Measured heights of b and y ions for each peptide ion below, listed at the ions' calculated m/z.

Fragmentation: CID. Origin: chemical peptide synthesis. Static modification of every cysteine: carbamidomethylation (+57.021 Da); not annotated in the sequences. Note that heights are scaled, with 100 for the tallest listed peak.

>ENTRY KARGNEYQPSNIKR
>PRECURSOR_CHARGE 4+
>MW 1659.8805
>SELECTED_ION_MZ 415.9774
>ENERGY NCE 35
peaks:
119.418: 1 = b3(3+)
152.111: 1 = y2(2+)
175.119: 11 = y1
177.452: 1 = y4(3+)
200.139: 1 = b2
206.462: 1 = y5(3+)
208.653: 4 = y3(2+)
219.454: 1 = b6(3+)
238.813: 2 = y6(3+)
264.156: 3 = b5(2+)
265.674: 3 = y4(2+)
273.808: 2 = b7(3+)
281.500: 3 = y7(3+)
303.214: 13 = y2
309.190: 4 = y5(2+)
316.495: 2 = b8(3+)
328.677: 4 = b6(2+)
335.854: 4 = y8(3+)
348.846: 6 = b9(3+)
356.240: 1 = b3
357.716: 45 = y6(2+)
377.856: 7 = b10(3+)
378.868: 6 = y9(3+)
410.209: 7 = b7(2+)
416.298: 1 = y3
421.746: 4 = y7(2+)
435.890: 1 = y11(3+)
474.238: 20 = b8(2+)
487.923: 10 = y12(3+)
496.264: 6 = b13(3+)
503.277: 18 = y8(2+)
511.602: 100 = y13(3+)
522.765: 5 = b9(2+)
527.305: 3 = b5
530.341: 24 = y4
566.281: 2 = b10(2+)
567.799: 2 = y9(2+)
617.373: 6 = y5
623.302: 3 = b11(2+)
624.820: 1 = y10(2+)
653.331: 1 = y11(2+)
656.347: 1 = b6
679.844: 1 = b12(2+)
714.426: 15 = y6
731.381: 1 = y12(2+)
766.900: 1 = y13(2+)
819.411: 3 = b7
842.484: 1 = y7
947.469: 1 = b8
1005.548: 1 = y8

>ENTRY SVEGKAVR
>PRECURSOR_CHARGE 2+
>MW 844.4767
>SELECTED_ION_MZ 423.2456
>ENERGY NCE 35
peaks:
175.119: 11 = y1
187.108: 28 = b2
237.163: 1 = y4(2+)
251.137: 1 = b5(2+)
265.674: 4 = y5(2+)
274.187: 5 = y2
286.656: 1 = b6(2+)
316.150: 7 = b3
330.195: 35 = y6(2+)
336.190: 1 = b7(2+)
345.224: 25 = y3
373.172: 3 = b4
379.730: 16 = y7(2+)
473.319: 10 = y4
501.267: 3 = b5
530.341: 65 = y5
572.304: 3 = b6
659.383: 100 = y6
671.372: 5 = b7
758.452: 1 = y7

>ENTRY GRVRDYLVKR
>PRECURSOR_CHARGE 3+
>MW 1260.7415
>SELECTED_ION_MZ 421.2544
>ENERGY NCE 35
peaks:
152.111: 1 = y2(2+)
157.103: 2 = b3(2+)
175.119: 31 = y1
214.130: 4 = b2
235.153: 14 = b4(2+)
258.187: 1 = y4(2+)
292.667: 68 = b5(2+)
303.214: 7 = y2
313.198: 2 = b3
339.719: 18 = y5(2+)
374.198: 7 = b6(2+)
402.282: 25 = y3
430.741: 3 = b7(2+)
469.299: 2 = b4
475.283: 2 = y7(2+)
480.275: 9 = b8(2+)
515.366: 9 = y4
524.817: 14 = y8(2+)
544.322: 100 = b9(2+)
584.326: 4 = b5
678.430: 21 = y5
747.390: 1 = b6
793.457: 1 = y6
860.474: 1 = b7
959.542: 1 = b8

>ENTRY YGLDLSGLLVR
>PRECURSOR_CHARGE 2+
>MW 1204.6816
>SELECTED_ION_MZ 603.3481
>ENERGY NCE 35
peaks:
175.119: 3 = y1
221.092: 11 = b2
274.187: 11 = y2
279.192: 1 = y5(2+)
322.708: 1 = y6(2+)
334.176: 9 = b3
379.250: 1 = y7(2+)
387.271: 22 = y3
436.764: 1 = y8(2+)
449.203: 40 = b4
493.306: 11 = y9(2+)
500.355: 9 = y4
521.816: 1 = y10(2+)
557.377: 65 = y5
562.287: 32 = b5
644.409: 100 = y6
649.319: 13 = b6
706.341: 4 = b7
757.493: 52 = y7
819.425: 11 = b8
872.520: 67 = y8
932.509: 9 = b9
985.604: 14 = y9
1031.577: 10 = b10
1042.625: 11 = y10

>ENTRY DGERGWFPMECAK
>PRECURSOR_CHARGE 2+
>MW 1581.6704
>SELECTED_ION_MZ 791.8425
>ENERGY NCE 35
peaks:
302.098: 1 = b3
351.154: 1 = b6(2+)
368.162: 1 = y6(2+)
378.181: 6 = y3
458.199: 2 = b4
473.214: 1 = b8(2+)
507.223: 3 = y4
515.221: 1 = b5
534.736: 1 = y8(2+)
538.735: 1 = b9(2+)
563.246: 1 = y9(2+)
603.256: 1 = b10(2+)
638.264: 1 = y5
641.297: 7 = y10(2+)
701.300: 6 = b6
705.818: 2 = y11(2+)
718.790: 2 = b12(2+)
734.329: 100 = y12(2+)
735.316: 30 = y6
848.369: 22 = b7
882.385: 6 = y7
945.421: 2 = b8
1068.464: 1 = y8
1076.462: 5 = b9
1125.486: 3 = y9
1205.504: 9 = b10
1281.587: 1 = y10
1365.535: 2 = b11
1410.629: 1 = y11
1436.572: 4 = b12
1467.651: 1 = y12

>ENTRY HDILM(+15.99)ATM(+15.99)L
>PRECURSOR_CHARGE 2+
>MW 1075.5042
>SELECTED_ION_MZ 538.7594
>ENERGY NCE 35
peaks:
240.134: 19 = b4(2+)
253.093: 3 = b2
279.137: 75 = y2
313.652: 2 = b5(2+)
349.171: 1 = b6(2+)
366.177: 8 = b3
380.185: 45 = y3
399.694: 11 = b7(2+)
451.222: 81 = y4
473.212: 85 = b8(2+)
479.261: 47 = b4
598.258: 39 = y5
626.297: 82 = b5
697.334: 52 = b6
711.342: 6 = y6
798.381: 100 = b7
824.426: 1 = y7
939.453: 1 = y8
945.417: 39 = b8

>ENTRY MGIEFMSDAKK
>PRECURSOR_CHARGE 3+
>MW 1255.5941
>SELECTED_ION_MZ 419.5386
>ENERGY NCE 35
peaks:
147.113: 1 = y1
173.626: 1 = y3(2+)
189.069: 2 = b2
231.140: 1 = y4(2+)
274.656: 2 = y5(2+)
275.208: 1 = y2
302.153: 2 = b3
340.176: 1 = y6(2+)
346.245: 1 = y3
413.710: 7 = y7(2+)
431.196: 1 = b4
461.272: 1 = y4
478.231: 5 = y8(2+)
534.773: 8 = y9(2+)
548.304: 6 = y5
555.752: 1 = b10(2+)
563.284: 100 = y10(2+)
578.264: 4 = b5
679.344: 1 = y6
709.305: 1 = b6
796.337: 1 = b7
826.413: 1 = y7
911.364: 1 = b8
955.455: 1 = y8
982.401: 1 = b9

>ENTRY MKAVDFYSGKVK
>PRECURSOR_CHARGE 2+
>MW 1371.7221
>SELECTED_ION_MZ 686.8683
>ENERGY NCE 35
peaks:
246.181: 7 = y2
260.143: 20 = b2
331.180: 15 = b3
341.200: 3 = y6(2+)
374.276: 3 = y3
428.207: 4 = b7(2+)
430.248: 16 = b4
431.298: 10 = y4
472.248: 2 = y8(2+)
500.234: 3 = b9(2+)
518.330: 13 = y5
545.275: 44 = b5
557.301: 18 = y10(2+)
564.281: 5 = b10(2+)
613.816: 20 = b11(2+)
621.348: 29 = y11(2+)
681.393: 13 = y6
692.344: 1 = b6
828.461: 65 = y7
855.407: 10 = b7
942.439: 7 = b8
943.488: 64 = y8
999.460: 4 = b9
1042.557: 38 = y9
1113.594: 100 = y10
1127.555: 12 = b10
1226.624: 13 = b11
1241.689: 2 = y11

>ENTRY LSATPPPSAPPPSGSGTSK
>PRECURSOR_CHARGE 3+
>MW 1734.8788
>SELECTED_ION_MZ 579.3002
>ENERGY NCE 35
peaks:
201.123: 1 = b2
234.145: 1 = y2
240.127: 1 = y5(2+)
268.637: 1 = y6(2+)
272.160: 1 = b3
312.153: 1 = y7(2+)
335.193: 1 = y3
360.680: 1 = y8(2+)
373.208: 2 = b4
392.214: 1 = y4
409.206: 4 = y9(2+)
457.733: 100 = y10(2+)
470.261: 1 = b5
479.246: 1 = y5
493.251: 4 = y11(2+)
536.267: 1 = y6
567.314: 22 = b6
585.293: 1 = y13(2+)
623.299: 1 = y7
633.820: 3 = y14(2+)
664.366: 1 = b7
682.346: 5 = y15(2+)
720.352: 6 = y8
732.870: 1 = y16(2+)
751.398: 1 = b8
768.389: 2 = y17(2+)
811.905: 1 = y18(2+)
817.405: 13 = y9
822.436: 7 = b9
914.458: 5 = y10
919.488: 1 = b10
985.495: 1 = y11
1072.527: 1 = y12
1113.594: 1 = b12
1169.580: 1 = y13
1266.632: 1 = y14

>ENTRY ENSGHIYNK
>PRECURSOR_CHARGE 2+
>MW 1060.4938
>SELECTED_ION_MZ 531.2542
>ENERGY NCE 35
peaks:
244.093: 15 = b2
261.156: 35 = y2
263.106: 3 = b5(2+)
366.195: 3 = y6(2+)
388.146: 7 = b4
401.180: 9 = b7(2+)
409.711: 31 = y7(2+)
424.219: 100 = y3
458.201: 15 = b8(2+)
466.733: 49 = y8(2+)
525.205: 89 = b5
537.303: 31 = y4
638.289: 44 = b6
674.362: 25 = y5
731.383: 38 = y6
801.353: 33 = b7
818.416: 56 = y7
915.396: 36 = b8
932.458: 3 = y8

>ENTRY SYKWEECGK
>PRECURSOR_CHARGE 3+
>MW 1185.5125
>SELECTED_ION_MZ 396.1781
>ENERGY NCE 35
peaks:
147.113: 1 = y1
182.586: 1 = y3(2+)
190.102: 1 = b3(2+)
204.134: 2 = y2
247.107: 1 = y4(2+)
251.103: 10 = b2
283.142: 4 = b4(2+)
311.629: 1 = y5(2+)
347.663: 6 = b5(2+)
364.165: 10 = y3
379.198: 2 = b3
404.668: 1 = y6(2+)
412.185: 2 = b6(2+)
468.716: 100 = y7(2+)
492.200: 1 = b7(2+)
493.208: 14 = y4
520.711: 1 = b8(2+)
550.247: 40 = y8(2+)
565.277: 3 = b4
622.250: 3 = y5
694.320: 2 = b5
808.329: 5 = y6
823.362: 1 = b6

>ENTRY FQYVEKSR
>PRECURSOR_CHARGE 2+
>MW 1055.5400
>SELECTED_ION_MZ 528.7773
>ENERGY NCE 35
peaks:
175.119: 1 = y1
260.148: 1 = y4(2+)
262.151: 4 = y2
276.134: 32 = b2
309.682: 1 = y5(2+)
390.246: 14 = y3
391.214: 17 = y6(2+)
398.205: 1 = b6(2+)
439.198: 12 = b3
455.243: 6 = y7(2+)
519.289: 26 = y4
538.266: 1 = b4
618.357: 30 = y5
667.309: 4 = b5
781.420: 100 = y6
795.404: 1 = b6
882.436: 1 = b7
909.479: 1 = y7

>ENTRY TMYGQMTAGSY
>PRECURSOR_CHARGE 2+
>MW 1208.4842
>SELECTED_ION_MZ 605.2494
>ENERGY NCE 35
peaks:
182.081: 30 = y1
233.095: 7 = b2
269.113: 9 = y2
326.135: 9 = y3
396.159: 13 = b3
397.172: 18 = y4
498.219: 100 = y5
581.239: 29 = b5
629.260: 30 = y6
712.279: 35 = b6
757.319: 2 = y7
813.327: 12 = b7
814.340: 11 = y8
884.364: 12 = b8
941.386: 18 = b9
977.403: 4 = y9
1028.418: 88 = b10